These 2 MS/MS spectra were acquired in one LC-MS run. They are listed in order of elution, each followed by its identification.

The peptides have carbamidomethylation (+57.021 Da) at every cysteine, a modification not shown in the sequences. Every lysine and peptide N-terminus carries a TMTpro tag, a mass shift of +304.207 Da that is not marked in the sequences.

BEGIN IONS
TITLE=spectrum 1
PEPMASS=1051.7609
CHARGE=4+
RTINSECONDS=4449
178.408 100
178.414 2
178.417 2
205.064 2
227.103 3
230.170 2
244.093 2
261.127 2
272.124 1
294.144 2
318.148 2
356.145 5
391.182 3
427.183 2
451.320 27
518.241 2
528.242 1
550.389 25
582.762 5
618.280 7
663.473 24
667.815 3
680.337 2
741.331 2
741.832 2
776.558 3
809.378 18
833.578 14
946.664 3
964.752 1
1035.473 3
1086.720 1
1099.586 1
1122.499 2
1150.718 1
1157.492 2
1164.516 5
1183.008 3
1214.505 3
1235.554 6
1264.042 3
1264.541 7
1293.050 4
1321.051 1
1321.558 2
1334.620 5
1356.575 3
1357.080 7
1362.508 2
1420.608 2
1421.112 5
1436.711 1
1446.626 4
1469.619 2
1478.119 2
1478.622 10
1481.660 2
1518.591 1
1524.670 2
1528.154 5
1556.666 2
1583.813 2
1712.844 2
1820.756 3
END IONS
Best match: GTGCEPEEAVM(ox)IGDDCRDDVGGAQDVGM(ox)LGILVK [0.99]
Elemental formula: C161[13C]14H289N43[15N]4O63S4
Calculated monoisotopic mass: 4203.0089 Da
Peak assignments: 451.32 (y1); 550.39 (y2); 663.47 (y3); 809.38 (b5); 833.58 (y5); 1357.08 (b23++ isotope); 1264.54 (b20++ isotope); 1235.55 (b9); 356.15 (internal EPE); 1164.52 (b8); 1421.11 (b24++ isotope); 1334.62 (b10); 1214.51 (b19++); 776.56 (y4); 1356.58 (b23++); 1035.47 (b7); 227.10 (internal EP); 1264.04 (b20++); 946.66 (y6); 680.34 (b4); 1321.56 (b22++ isotope); 261.13 (internal M(ox)I); 1478.12 (b25++); 1481.66 (b11); 205.06 (internal GM(ox)); 1469.62 (b25-NH3++); 427.18 (internal PEEA); 1420.61 (b24++); 318.15 (internal AVM(ox)); 244.09 (internal QD); 1150.72 (y8); 1086.72 (y8-CH4SO); 272.12 (internal DVG); 1321.05 (b22++)

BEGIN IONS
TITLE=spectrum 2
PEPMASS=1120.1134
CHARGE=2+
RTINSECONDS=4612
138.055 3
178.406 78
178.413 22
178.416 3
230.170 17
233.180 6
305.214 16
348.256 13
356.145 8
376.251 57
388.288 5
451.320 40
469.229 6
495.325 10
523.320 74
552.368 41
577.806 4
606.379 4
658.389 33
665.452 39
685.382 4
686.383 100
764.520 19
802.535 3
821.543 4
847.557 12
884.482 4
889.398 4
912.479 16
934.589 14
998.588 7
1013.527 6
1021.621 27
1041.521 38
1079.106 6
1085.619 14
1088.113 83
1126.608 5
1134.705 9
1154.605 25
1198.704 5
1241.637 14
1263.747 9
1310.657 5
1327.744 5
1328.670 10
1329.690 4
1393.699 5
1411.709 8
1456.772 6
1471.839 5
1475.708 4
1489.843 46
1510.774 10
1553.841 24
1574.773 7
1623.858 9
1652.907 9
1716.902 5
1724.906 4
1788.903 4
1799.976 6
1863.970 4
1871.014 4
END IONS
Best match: AFYPEEISSM(ox)VLTK [0.99]
Elemental formula: C90[13C]14H165N17[15N]4O30S
Calculated monoisotopic mass: 2238.2103 Da
Peak assignments: 686.38 (b3); 1088.11 (precursor-CH4SO++); 523.32 (b2); 376.25 (b1); 1489.84 (y11-CH4SO); 552.37 (y2); 451.32 (y1); 665.45 (y3); 1041.52 (b6); 658.39 (a3); 1021.62 (y7-CH4SO); 1154.61 (b7); 1553.84 (y11); 764.52 (y4); 912.48 (b5); 305.21 (intact tag); 1085.62 (y7); 1241.64 (b8); 934.59 (y6-CH4SO); 348.26 (a1); 847.56 (y5-CH4SO); 1510.77 (b11-CH4SO); 1328.67 (b9); 495.33 (a2); 1134.71 (y8-CH4SO); 1623.86 (b12-CH4SO); 1652.91 (y12-CH4SO); 1263.75 (y9-CH4SO); 356.15 (internal PEE); 1411.71 (b10-CH4SO); 998.59 (y6); 1574.77 (b11); 1013.53 (a6); 1799.98 (y13-CH4SO); 469.23 (internal PEEI); 1126.61 (a7); 1198.70 (y8); 1716.90 (y12); 1327.74 (y9); 1310.66 (b9-H2O); 1475.71 (b10); 1724.91 (b13-CH4SO); 1863.97 (y13); 884.48 (a5); 1788.90 (b13)

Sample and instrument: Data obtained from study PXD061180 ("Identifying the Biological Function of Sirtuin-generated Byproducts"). organism=Homo sapiens. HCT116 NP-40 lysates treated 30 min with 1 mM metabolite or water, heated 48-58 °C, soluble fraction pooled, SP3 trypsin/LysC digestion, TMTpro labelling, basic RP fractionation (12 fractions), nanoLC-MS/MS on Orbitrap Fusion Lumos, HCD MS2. Sample details: strain: HCT116; material: cell lysate; extract: soluble fraction after 48-58 °C heat gradient; multiplexed treatments: water control, O-acetyl-ADP-ribose, ADP-ribose, nicotinamide, NAD, AMP (1 mM each). The digest was prepared with trypsin. These are HCD spectra acquired on Orbitrap Fusion Lumos.